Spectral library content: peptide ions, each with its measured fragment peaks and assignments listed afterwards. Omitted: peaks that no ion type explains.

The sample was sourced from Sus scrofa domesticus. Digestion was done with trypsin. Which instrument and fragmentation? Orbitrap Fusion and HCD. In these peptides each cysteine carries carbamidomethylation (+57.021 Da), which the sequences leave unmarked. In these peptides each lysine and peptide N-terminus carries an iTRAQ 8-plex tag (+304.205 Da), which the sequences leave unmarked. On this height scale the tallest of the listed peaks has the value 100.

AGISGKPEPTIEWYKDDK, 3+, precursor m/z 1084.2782
348.251 14 a(1)
376.244 100 b(1)
433.266 69 b(2)
451.313 89 y(1)
518.355 34 a(3)
546.350 59 b(3)
561.852 47 b(6)++
566.340 47 y(2)
577.358 11 internal-SGK
615.372 12 b(4)-H2O
633.385 30 b(4)
674.904 40 b(8)++
681.370 32 y(3)
690.407 21 b(5)
731.909 20 y(6)++
765.445 10 b(10)-NH3++
773.954 13 b(10)++
895.012 24 b(12)++
952.031 13 y(10)++
1065.072 14 y(12)++
1094.707 14 a(6)
1113.655 16 y(4)
1122.698 42 b(6)
1276.722 12 y(5)
1343.260 10 b(16)++
1348.804 22 b(8)
1400.758 14 b(17)++
1462.815 15 y(6)
Match confidence: high, 99%